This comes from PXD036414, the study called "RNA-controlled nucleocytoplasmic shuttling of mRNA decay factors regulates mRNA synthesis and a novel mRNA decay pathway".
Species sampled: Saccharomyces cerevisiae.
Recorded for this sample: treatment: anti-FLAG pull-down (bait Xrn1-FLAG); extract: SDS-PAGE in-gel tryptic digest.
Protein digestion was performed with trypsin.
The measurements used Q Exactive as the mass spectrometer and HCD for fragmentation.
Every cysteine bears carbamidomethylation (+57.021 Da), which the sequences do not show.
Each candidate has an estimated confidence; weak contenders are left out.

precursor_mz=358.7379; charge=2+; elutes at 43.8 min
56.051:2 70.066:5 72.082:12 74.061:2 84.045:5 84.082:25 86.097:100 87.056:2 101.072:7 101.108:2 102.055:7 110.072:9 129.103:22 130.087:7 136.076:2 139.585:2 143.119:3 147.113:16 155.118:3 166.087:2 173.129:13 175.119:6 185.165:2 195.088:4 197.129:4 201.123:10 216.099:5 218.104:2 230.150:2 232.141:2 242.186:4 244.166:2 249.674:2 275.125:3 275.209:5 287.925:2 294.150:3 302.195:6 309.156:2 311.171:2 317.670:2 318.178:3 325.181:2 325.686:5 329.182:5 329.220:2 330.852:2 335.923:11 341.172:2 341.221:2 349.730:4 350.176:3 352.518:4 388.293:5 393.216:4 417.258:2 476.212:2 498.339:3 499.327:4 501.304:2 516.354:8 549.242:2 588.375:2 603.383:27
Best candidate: SLGAKLK (prob. 25%)
Neutral mass: 715.461 Da
Fragment annotation: 84.082 immonium K-NH3, 86.097 immonium L/I, 101.108 immonium K, 129.103 y1-H2O, 130.087 y1-NH3, 147.113 y1, 173.129 a2, 201.123 b2, 230.150 a3, 242.186 y2-H2O, 311.171 b4-H2O, 329.182 b4, 349.730 parent-H2O 2+, 388.293 y3, 499.327 y5-NH3, 516.354 y5